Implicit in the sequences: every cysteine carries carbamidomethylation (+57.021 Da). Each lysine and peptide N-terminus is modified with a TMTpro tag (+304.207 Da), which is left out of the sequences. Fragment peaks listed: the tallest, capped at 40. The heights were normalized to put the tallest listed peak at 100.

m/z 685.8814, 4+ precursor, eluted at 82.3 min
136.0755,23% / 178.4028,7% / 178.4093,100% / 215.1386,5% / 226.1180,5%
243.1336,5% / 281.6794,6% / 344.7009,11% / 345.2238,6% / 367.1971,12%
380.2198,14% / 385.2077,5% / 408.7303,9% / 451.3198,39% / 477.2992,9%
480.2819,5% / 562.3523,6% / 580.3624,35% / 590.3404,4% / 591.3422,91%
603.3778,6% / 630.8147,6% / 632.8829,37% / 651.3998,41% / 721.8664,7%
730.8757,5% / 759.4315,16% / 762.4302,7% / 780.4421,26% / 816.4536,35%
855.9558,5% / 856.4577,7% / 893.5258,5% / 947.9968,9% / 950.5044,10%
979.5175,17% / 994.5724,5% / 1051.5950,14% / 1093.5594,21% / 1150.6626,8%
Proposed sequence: TANPAGYNPSISIVGTLEAEK
Estimated confidence: 0.99
Mods: only the fixed ones
Precursor mass error: +0.9 ppm
Intensity explained: 62%
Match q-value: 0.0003
What each peak is: y1 +K (451.3198); y2 +E (580.3624); y3 +A (651.3998); y4 +E (780.4421); y5 +L (893.5258); y6 +T (994.5724); y7 +G (1051.5950); y8 +V (1150.6626); b2 +TA (477.2992); b3 +N (591.3422); b5 +PA (759.4315); b6 +G (816.4536); b7 +Y (979.5175); b8 +N (1093.5594); y2-H2O (562.3523); y2-H2O^2 (281.6794); y4-H2O (762.4302); TL internal (215.1386); PAG internal (226.1180); LE internal (243.1336); PSIS internal (385.2077); immonium Y (136.0755)

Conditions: Organism of origin: Homo sapiens. Experimental condition: strain: HCT116; material: cell lysate; extract: soluble fraction after 48-58 °C heat gradient; multiplexed treatments: water control, O-acetyl-ADP-ribose, ADP-ribose, nicotinamide, NAD, AMP (1 mM each). Proteins were cut into peptides with trypsin. MS/MS on Orbitrap Fusion Lumos, fragmentation by HCD.